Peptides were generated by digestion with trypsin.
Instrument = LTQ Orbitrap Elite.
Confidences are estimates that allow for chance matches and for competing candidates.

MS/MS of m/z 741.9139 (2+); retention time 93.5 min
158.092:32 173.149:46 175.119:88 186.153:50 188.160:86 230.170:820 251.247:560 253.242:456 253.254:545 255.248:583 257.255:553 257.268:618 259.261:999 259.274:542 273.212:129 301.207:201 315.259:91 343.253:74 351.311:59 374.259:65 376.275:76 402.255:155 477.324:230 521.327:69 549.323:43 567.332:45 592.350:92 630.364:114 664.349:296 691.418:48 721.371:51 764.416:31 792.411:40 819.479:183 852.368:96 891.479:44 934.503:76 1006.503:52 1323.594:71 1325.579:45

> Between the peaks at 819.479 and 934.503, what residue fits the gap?
Subtraction gives 115.024, which matches the residue mass of asparagine (N) with deamidation (115.027).

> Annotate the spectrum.
| m/z | ion |
|---|---|
| 376.28 | y1 |
| 477.32 | y2 |
| 592.35 | y3 |
| 691.42 | y4 |
| 819.48 | y6 |
| 934.50 | y7 |
| 301.21 | b1 |
| 402.26 | b2 |
| 549.32 | b3 |
| 664.35 | b4 |
| 721.37 | b5 |
| 792.41 | b6 |
| 891.48 | b7 |
| 1006.50 | b8 |
| 273.21 | a1 |
| 374.26 | a2 |
| 521.33 | a3 |
| 764.42 | a6 |
| 230.17 | tag ion |

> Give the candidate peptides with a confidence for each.
- (tmt)-ATFN(deam)GAVDTK(tmt), 99%

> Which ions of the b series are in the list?
b1, b2, b3, b4, b5, b6, b7 and b8.

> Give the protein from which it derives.
Vitellogenin domain-containing protein (MGAL_10B060088, A0A8B6F476), residues 951 to 960 (shared; other genes: 2).

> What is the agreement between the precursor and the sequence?
The m/z should be 741.9139 in theory, so the error is +0.1 ppm.

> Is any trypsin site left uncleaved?
Zero.